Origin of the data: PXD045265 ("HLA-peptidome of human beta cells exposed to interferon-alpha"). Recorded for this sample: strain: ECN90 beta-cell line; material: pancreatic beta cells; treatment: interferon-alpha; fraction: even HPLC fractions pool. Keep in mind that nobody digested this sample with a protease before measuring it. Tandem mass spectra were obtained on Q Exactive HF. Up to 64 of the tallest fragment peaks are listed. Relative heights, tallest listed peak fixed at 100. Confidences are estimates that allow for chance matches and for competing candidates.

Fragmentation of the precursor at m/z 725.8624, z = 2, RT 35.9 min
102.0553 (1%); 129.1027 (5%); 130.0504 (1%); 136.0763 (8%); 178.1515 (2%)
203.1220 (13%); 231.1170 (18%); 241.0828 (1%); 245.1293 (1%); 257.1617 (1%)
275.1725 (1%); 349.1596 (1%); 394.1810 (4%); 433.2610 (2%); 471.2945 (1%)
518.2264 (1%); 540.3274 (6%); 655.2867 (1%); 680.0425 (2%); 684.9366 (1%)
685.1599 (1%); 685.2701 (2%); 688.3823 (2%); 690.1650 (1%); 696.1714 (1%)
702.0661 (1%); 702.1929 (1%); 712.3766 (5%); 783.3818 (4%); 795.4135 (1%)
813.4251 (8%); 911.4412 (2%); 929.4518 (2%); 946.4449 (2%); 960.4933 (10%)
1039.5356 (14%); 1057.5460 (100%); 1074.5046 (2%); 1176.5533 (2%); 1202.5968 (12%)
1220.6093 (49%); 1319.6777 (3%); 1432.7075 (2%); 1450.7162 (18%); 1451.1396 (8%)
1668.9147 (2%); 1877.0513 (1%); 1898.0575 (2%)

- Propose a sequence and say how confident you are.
  MVYPFTGDHKQK (99%)

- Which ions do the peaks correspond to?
  129.1027 (y1-H2O) | 136.0763 (Y immonium) | 203.1220 (a2) | 231.1170 (b2) | 245.1293 (int(PF)) | 257.1617 (y2-H2O) | 275.1725 (y2) | 394.1810 (b3) | 518.2264 (int(PFTGD)) | 540.3274 (y4) | 655.2867 (int(PFTGDH)) | 712.3766 (y6) | 795.4135 (y7-H2O) | 813.4251 (y7) | 960.4933 (y8) | 1039.5356 (y9-H2O) | 1057.5460 (y9) | 1176.5533 (b10) | 1202.5968 (y10-H2O) | 1220.6093 (y10) | 1319.6777 (y11) | 1450.7162 (parent)

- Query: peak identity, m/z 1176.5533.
  The peak at m/z 1176.5533 is b10: the first 10 residues (MVYPFTGDHK), charge 1+.

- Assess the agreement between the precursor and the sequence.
  Theory gives m/z 725.8610; the error is then +1.9 ppm.

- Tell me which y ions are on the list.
  y2, y4, y6, y7, y8, y9, y10 and y11.